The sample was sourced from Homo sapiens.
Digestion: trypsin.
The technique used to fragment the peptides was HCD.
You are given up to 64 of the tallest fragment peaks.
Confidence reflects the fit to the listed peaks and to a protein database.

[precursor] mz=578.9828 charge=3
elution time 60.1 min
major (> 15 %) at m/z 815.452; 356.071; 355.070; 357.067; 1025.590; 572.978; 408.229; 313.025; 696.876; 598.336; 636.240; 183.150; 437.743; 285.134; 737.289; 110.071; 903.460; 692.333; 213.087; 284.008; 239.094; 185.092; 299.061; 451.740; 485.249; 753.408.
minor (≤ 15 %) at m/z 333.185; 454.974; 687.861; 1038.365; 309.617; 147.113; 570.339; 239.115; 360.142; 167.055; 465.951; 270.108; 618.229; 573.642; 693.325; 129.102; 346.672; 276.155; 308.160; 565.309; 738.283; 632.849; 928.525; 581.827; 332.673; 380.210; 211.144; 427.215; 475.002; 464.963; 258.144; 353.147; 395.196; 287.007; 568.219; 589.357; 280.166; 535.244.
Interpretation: QTIETHPIPESLIEK
Conf.: 99%
Close rivals: nothing close
Modified residues: none; Chemical formula: C77H127N19O26; Precursor error: +3.8 ppm; Bonds covered: 9 of 14; From protein: RNA 5'-monophosphate methyltransferase (BCDIN3D, Q7Z5W3); Residues: 266-280; Protein's organism: Homo sapiens; Neutral mass: 1733.927 Da
Fragment annotation: 110.071 Imm-H | 129.102 y1-H2O+ | 147.113 y1+ | 213.087 b2-NH3+ | 258.144 y2-H2O+ | 276.155 y2+ | 346.672 b6-H2O++ | 395.196 b7-H2O++ | 408.229 y7++ | 451.740 b8-H2O++ | 572.978 prec-H2O+++ | 581.827 y10++ | 589.357 y5+ | 687.861 y12-H2O++ | 692.333 b6-H2O+ | 693.325 b6-NH3+ | 696.876 y12++ | 753.408 y13++ | 815.452 y7+ | 903.460 b8-NH3+ | 928.525 y8+ | 1025.590 y9+